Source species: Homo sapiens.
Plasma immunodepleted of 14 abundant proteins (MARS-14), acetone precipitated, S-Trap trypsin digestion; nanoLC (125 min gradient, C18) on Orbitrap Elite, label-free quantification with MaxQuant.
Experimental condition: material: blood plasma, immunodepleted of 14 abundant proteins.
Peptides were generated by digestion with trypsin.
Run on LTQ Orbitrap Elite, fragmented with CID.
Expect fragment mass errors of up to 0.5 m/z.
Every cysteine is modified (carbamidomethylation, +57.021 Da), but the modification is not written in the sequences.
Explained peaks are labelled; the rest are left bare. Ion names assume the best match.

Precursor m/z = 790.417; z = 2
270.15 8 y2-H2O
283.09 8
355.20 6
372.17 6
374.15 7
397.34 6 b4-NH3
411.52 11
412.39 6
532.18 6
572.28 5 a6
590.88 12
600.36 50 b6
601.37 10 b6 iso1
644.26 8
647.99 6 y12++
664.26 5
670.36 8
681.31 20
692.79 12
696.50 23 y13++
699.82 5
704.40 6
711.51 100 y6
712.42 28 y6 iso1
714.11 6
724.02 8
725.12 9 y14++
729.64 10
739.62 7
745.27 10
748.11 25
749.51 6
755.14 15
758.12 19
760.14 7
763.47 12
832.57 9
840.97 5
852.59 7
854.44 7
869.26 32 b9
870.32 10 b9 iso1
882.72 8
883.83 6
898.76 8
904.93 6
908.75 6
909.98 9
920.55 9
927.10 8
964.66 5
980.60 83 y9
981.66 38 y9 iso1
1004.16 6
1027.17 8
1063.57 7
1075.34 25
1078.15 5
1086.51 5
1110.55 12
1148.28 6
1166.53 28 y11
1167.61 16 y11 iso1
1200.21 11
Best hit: MGPKGEPGDPVNLLR
Estimated confidence: very strong
Formula: C68H114N20O21S | Matched intensity: 51% | Bonds covered: 6 of 14 | Protein: Ficolin-3 (FCN3, O75636) | Taxon: Homo sapiens | Neutral mass: 1578.819 Da | Order not shown by the fragments: G5-E6, P7-D9, P10-R15